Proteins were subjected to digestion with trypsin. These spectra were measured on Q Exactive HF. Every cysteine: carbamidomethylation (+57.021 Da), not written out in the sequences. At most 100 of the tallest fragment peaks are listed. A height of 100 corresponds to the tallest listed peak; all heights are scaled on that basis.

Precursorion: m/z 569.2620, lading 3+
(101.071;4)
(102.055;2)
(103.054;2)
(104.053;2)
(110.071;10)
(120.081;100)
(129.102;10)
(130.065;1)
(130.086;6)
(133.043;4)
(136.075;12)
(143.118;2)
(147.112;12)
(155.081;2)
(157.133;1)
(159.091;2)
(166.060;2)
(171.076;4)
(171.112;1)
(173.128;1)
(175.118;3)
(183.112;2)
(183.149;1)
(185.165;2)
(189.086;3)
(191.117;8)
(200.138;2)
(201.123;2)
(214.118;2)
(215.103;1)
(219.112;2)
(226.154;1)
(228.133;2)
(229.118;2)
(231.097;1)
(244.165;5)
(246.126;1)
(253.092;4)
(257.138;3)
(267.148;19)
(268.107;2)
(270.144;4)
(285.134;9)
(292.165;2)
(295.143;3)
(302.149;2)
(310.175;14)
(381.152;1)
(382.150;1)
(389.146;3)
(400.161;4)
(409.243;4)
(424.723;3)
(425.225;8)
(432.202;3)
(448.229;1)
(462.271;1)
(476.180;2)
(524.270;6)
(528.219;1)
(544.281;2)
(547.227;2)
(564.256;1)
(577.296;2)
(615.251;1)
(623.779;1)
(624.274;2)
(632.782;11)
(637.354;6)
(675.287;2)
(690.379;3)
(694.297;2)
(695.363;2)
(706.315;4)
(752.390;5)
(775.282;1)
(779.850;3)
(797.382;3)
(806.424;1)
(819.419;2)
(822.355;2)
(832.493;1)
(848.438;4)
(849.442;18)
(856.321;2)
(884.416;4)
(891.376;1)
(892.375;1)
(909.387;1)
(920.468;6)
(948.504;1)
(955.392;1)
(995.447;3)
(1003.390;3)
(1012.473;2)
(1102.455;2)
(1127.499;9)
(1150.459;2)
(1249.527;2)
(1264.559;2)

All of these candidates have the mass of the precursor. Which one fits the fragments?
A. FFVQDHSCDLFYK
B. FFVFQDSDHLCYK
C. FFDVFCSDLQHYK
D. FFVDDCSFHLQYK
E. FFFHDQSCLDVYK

The answer is FFFHDQSCLDVYK, option E. Matching the b and y ions to the spectrum gives 6 for A, 5 for B, 5 for C, 6 for D and 18 for E.

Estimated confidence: 99%
Annotated peaks: y1 (147.112); y2 (310.175); y3 (409.243); y4 (524.270); y5 (637.354); y6 (797.382); y7 (884.416); y8 (1012.473); y9 (1127.499); y9++ (564.256); y10 (1264.559); y10++ (632.782); y11++ (706.315); y12++ (779.850); b2 (295.143); b5 (694.297); b6 (822.355); b7 (909.387); y1-H2O (129.102); y1-NH3 (130.086); y2-H2O (292.165); y8-NH3 (995.447); y10-H2O++ (623.779); y10-NH3++ (624.274); b7-H2O (891.376); a2 (267.148); internal-LD-CO (201.123); internal-DV (215.103); internal-LD (229.118); internal-HD (253.092); internal-FH-CO (257.138); internal-FH (285.134); internal-HDQ (381.152); internal-CLD (389.146); internal-FHD (400.161); internal-FFH (432.202); internal-SCLD (476.180); internal-FHDQ (528.219); internal-FFHD (547.227); Imm-Q (101.071); Imm-H (110.071); Imm-F (120.081); Imm-C(cam) (133.043); Imm-Y (136.075); b7-H2O isotope (892.375)